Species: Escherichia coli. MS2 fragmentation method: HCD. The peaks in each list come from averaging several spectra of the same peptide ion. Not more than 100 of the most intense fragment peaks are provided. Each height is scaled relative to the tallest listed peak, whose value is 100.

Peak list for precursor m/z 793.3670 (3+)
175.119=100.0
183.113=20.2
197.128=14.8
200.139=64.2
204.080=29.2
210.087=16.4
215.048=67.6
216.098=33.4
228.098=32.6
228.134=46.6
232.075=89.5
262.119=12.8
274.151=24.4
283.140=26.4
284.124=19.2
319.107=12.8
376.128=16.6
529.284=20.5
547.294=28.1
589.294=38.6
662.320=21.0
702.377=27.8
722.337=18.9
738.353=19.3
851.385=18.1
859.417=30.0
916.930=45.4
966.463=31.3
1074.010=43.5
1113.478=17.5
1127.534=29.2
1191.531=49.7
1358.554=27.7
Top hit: AC(cam)SQVDELHIIMGFDDTRDR (prob. 90%)
Monoisotopic mass: 2377.0791 Da; Explained intensity: 60%; Organism: Escherichia coli; Stretches of unproven order: A1-C2, E7-L8, H9-D15, T17-D19
Labelled peaks: 175.119 y1 | 200.139 int(QV-CO) | 204.080 a2 | 216.098 int(SQ) | 228.134 int(QV) | 232.075 b2 | 274.151 y4 2+ | 319.107 b3 | 376.128 int(C(cam)SQ) | 529.284 y4-H2O | 547.294 y4 | 662.320 y5 | 738.353 y12 2+ | 859.417 y14 2+ | 916.930 y15 2+ | 966.463 y16 2+ | 1074.010 y18 2+